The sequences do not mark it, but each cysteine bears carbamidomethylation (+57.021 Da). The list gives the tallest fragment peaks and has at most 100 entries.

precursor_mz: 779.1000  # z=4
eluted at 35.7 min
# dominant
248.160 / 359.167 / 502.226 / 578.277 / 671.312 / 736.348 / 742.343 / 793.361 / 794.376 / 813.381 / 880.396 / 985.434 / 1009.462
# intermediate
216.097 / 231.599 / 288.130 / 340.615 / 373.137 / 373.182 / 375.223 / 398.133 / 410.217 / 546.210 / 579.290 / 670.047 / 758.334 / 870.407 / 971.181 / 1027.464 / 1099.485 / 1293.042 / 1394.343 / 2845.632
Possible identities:
- DSRPSQAAGDNQGDEAKEQTFSGGTSQDTK via the M+1 peak, probability 90%
Modified residues: none; Chemical formula: C123H194N40O55; Theoretical neutral mass: 3111.3613 Da; Explained intensity: 67%; Bond coverage: 13 of 29; Precursor neutral mass: 3112.371 Da (M+1 peak); Order not shown by the fragments: D1-R3, P4-Q6, Q12-T20, G24-T25, S26-D28, T29-K30
Peak labels:
ion	m/z
y9+	880.396
b8+	813.381
y8+	793.361
y2+	248.160
b6+	671.312
b7+	742.343
b10+	985.434
y10-H2O+	1009.462
y5+	578.277
b3+	359.167
y7+	736.348
b9+	870.407
y10+	1027.464
b11+	1099.485
internal-SQ	216.097
internal-GDEA	373.137

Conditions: Source organism: Homo sapiens. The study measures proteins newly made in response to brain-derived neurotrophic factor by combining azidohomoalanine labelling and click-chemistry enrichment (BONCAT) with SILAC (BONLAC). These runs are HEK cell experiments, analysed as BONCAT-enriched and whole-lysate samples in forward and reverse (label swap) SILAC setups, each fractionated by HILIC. Recorded for this sample: material: cultured cells; fraction: HILIC fraction 14. Proteins were proteolysed with trypsin. Tandem mass spectra were obtained by HCD.